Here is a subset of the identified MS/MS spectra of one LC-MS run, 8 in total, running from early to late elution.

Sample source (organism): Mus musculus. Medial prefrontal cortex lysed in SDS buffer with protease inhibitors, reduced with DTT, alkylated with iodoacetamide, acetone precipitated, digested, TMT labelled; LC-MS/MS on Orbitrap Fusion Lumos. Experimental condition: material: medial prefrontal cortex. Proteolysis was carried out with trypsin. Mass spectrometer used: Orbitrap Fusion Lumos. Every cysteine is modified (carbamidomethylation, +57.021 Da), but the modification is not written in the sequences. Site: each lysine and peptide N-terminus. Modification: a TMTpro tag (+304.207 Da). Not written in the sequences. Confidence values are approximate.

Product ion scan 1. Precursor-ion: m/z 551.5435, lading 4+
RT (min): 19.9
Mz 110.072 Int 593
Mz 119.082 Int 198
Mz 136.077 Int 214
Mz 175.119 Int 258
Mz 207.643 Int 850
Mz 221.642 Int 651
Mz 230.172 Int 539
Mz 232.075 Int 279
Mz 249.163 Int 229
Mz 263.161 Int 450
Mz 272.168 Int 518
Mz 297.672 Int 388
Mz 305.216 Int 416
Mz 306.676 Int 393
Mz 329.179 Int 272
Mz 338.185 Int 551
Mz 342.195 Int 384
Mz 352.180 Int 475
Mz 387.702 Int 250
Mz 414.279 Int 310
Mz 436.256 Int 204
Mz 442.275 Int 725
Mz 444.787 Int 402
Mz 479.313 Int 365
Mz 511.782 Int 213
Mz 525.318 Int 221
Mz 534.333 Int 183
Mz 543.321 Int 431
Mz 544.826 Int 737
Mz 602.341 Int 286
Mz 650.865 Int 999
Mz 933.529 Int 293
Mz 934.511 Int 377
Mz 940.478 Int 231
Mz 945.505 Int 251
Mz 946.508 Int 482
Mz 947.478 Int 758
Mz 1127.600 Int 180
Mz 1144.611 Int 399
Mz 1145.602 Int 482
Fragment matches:
y1 +R: 175.119
y2 +P: 272.168
y5^2+ +SPK: 444.787
y7^2+ +AE: 544.826
y8^2+ +D: 602.341
y9^2+ +P: 650.865
b1 +H: 442.275
b1^2+: 221.642
b2 +T: 543.321
b3^2+ +C: 352.180
b4^2+ +A: 387.702
b2-H2O: 525.318
b2-H2O^2+: 263.161
a1: 414.279
internal-CA: 232.075
Imm-H: 110.072
intact tag: 305.216
Assignment: HTCAEPDAESPKPR
Confidence in the match: very high, 99%
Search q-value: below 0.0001 | Protein's organism: Mus musculus

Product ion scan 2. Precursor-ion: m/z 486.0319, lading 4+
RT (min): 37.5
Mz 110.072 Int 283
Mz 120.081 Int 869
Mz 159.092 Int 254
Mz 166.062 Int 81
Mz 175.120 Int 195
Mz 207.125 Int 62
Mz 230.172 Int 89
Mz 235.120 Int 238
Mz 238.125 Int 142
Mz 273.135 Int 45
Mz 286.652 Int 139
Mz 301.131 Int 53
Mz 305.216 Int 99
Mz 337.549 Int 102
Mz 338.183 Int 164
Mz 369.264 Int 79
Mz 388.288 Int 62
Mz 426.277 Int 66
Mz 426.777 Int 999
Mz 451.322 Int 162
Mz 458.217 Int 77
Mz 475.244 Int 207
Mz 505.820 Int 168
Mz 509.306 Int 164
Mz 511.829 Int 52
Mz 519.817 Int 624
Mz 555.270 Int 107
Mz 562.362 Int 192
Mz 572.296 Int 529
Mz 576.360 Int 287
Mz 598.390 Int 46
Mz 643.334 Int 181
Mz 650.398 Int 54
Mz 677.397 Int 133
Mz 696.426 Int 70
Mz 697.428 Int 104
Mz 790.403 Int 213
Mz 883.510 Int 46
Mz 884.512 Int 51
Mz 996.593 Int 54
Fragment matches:
y1 +R: 175.120
y2 +Y: 338.183
y3 +H: 475.244
y3^2+: 238.125
y4 +P: 572.296
y4^2+: 286.652
y5 +A: 643.334
y6 +F: 790.403
b1^2+ +K: 369.264
b2^2+ +D: 426.777
b3^2+ +W: 519.817
b4^2+ +L: 576.360
y3-NH3: 458.217
y4-NH3: 555.270
internal-PH-CO: 207.125
internal-PH: 235.120
internal-HY-CO: 273.135
internal-HY: 301.131
Imm-H: 110.072
Imm-F: 120.081
Imm-W: 159.092
intact tag: 305.216
Assignment: KDWLFAPHYR
Confidence in the match: very high, 99%
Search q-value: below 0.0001 | Protein's organism: Mus musculus

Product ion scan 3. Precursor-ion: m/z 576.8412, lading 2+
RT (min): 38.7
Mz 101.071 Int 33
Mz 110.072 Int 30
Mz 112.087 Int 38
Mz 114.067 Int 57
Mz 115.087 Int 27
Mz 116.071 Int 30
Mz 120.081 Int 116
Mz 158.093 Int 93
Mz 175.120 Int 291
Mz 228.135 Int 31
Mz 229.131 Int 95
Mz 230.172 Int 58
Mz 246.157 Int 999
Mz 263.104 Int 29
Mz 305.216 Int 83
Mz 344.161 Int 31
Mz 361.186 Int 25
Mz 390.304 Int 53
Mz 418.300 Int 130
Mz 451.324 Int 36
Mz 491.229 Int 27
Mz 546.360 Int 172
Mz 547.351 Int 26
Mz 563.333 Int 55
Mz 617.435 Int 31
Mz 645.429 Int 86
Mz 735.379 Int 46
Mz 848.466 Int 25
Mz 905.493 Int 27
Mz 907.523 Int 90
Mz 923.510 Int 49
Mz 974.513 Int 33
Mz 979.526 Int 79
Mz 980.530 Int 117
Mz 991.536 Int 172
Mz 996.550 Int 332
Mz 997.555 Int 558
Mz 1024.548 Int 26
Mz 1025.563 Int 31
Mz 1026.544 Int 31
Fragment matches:
y1 +R: 175.120
y2 +A: 246.157
y3 +D: 361.186
y6 +QVF: 735.379
b1 +L: 418.300
b2 +Q: 546.360
b3 +V: 645.429
b5 +FD: 907.523
y1-NH3: 158.093
y2-NH3: 229.131
y3-NH3: 344.161
y4-NH3: 491.229
a1: 390.304
a3: 617.435
internal-QV: 228.135
internal-FD: 263.104
Imm-Q: 101.071
Imm-R-NH3: 112.087
Imm-F: 120.081
intact tag: 305.216
Assignment: LQVFDAR
Confidence in the match: very high, 99%
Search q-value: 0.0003

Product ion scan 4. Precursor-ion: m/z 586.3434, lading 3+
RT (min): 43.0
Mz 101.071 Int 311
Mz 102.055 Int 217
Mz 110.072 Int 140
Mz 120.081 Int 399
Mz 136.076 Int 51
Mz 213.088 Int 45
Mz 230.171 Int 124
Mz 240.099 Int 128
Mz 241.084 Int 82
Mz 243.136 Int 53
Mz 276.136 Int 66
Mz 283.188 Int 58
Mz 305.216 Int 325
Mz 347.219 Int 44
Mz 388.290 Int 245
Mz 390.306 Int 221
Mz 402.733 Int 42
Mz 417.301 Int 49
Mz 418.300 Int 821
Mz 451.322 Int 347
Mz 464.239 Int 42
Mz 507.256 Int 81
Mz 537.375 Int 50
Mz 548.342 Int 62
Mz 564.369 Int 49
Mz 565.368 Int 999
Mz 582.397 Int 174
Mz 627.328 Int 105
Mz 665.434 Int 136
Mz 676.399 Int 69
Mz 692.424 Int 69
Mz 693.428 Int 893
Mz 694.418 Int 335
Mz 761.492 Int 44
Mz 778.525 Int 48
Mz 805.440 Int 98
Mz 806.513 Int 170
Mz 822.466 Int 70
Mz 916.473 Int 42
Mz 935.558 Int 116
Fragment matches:
y1 +K: 451.322
y2^2+ +N: 283.188
y4 +QE: 822.466
b1 +I: 418.300
b2 +F: 565.368
b3 +Q: 693.428
b4 +L: 806.513
b5 +E: 935.558
y2-NH3: 548.342
y4-NH3: 805.440
y4-H2O^2+: 402.733
b3-NH3: 676.399
a1: 390.306
a2: 537.375
a3: 665.434
internal-LE: 243.136
internal-FQ: 276.136
Imm-Q: 101.071
Imm-E: 102.055
Imm-F: 120.081
intact tag: 305.216
Assignment: IFQLEQENK
Confidence in the match: very high, 99%
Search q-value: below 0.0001 | Protein's organism: Mus musculus

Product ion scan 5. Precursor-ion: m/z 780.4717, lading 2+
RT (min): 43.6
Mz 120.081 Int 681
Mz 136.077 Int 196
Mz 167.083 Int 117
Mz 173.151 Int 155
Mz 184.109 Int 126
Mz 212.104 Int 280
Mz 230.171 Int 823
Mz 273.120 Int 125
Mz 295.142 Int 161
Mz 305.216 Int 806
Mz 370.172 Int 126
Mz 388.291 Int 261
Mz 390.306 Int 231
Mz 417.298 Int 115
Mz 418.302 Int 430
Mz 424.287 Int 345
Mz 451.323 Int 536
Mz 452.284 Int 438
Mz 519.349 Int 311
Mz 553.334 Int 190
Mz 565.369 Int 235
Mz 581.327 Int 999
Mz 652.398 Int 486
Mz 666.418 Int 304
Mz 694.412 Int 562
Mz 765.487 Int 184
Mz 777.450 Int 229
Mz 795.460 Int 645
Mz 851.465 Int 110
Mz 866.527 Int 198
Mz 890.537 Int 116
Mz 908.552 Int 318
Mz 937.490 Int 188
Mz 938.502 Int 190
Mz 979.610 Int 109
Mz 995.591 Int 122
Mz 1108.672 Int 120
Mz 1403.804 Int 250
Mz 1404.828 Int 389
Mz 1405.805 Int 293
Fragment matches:
y1 +K: 451.323
y2 +N: 565.369
y3 +S: 652.398
y4 +L: 765.487
y5 +T: 866.527
y6 +I: 979.610
y7 +E: 1108.672
b1 +F: 452.284
b2 +E: 581.327
b3 +I: 694.412
b4 +T: 795.460
b5 +L: 908.552
b6 +S: 995.591
b4-H2O: 777.450
b5-H2O: 890.537
a1: 424.287
a2: 553.334
a3: 666.418
Imm-F: 120.081
intact tag: 305.216
Assignment: FEITLSNK
Confidence in the match: very high, 99%
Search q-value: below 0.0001 | Protein's organism: Mus musculus

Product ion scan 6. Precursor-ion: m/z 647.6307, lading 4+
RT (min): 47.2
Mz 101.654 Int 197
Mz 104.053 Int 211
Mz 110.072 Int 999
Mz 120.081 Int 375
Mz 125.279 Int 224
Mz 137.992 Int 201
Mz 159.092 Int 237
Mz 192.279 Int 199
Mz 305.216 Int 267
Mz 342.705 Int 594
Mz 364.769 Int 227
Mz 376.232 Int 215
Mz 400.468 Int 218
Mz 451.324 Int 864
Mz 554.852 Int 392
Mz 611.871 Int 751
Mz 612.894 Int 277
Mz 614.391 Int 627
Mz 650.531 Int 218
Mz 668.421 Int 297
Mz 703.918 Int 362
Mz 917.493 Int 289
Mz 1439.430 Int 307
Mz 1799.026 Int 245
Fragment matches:
y1 +K: 451.324
y2 +Y: 614.391
y3^2+ +H: 376.232
b4^2+: 554.852
b5^2+ +N: 611.871
b6^2+ +L: 668.421
b7^2+ +A: 703.918
y13-NH3^2+: 917.493
Imm-H: 110.072
intact tag: 305.216
Assignment: KELENLATSLEHYK
Confidence in the match: very high, 99%
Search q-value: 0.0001 | Protein's organism: Mus musculus

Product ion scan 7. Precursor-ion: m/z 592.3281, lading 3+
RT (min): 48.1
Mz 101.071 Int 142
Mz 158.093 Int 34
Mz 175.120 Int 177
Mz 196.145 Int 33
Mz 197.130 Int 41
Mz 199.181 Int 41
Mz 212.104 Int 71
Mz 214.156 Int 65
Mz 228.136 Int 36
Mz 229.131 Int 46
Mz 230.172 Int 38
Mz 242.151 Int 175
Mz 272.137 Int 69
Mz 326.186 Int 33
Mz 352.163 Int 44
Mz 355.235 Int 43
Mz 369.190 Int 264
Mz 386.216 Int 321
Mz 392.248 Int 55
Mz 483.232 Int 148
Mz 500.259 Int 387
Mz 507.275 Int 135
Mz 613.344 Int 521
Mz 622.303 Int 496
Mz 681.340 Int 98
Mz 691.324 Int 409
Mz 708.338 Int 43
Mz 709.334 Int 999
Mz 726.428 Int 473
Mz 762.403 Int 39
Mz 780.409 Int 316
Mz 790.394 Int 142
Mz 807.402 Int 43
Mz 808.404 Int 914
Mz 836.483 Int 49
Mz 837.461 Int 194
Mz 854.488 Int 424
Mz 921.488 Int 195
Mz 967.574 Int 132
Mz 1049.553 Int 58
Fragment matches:
y1 +R: 175.120
y3 +PN: 386.216
y4 +N: 500.259
y5 +L: 613.344
y6 +L: 726.428
y7 +Q: 854.488
y8 +I: 967.574
b1 +S: 392.248
b2 +D: 507.275
b3 +D: 622.303
b4 +S: 709.334
b5 +V: 808.404
b6 +I: 921.488
b7 +Q: 1049.553
y1-NH3: 158.093
y2-NH3: 272.137
y3-NH3: 369.190
y4-NH3: 483.232
y7-NH3: 837.461
b4-H2O: 691.324
b5-H2O: 790.394
a4: 681.340
a5: 780.409
internal-NP: 212.104
internal-IQ-CO: 214.156
internal-LN: 228.136
internal-IQ: 242.151
internal-IQL: 355.235
Imm-Q: 101.071
Assignment: SDDSVIQLLNPNR
Confidence in the match: very high, 99%
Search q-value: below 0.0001 | Protein's organism: Mus musculus

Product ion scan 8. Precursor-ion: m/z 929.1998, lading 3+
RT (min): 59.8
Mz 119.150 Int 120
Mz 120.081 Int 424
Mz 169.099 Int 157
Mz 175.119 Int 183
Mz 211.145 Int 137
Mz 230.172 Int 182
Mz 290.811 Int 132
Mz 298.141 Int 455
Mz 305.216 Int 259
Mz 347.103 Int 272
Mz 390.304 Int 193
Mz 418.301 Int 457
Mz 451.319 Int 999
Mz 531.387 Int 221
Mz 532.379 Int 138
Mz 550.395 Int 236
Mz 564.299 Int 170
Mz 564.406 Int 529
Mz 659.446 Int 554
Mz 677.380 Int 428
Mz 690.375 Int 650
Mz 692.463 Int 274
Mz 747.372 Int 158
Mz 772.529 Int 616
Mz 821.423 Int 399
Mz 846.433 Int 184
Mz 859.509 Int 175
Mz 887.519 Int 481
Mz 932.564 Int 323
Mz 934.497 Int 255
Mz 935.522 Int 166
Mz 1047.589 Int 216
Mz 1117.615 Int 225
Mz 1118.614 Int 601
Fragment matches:
y1 +K: 451.319
y2 +L: 564.406
y3 +Q: 692.463
b1 +I: 418.301
b2 +L: 531.387
b3 +Q: 659.446
b4 +L: 772.529
b5 +C: 932.564
b7 +GE: 1118.614
a1: 390.304
internal-CGE: 347.103
Imm-F: 120.081
intact tag: 305.216
Assignment: ILQLCGELFDLDATSLQLK
Confidence in the match: very high, 99%
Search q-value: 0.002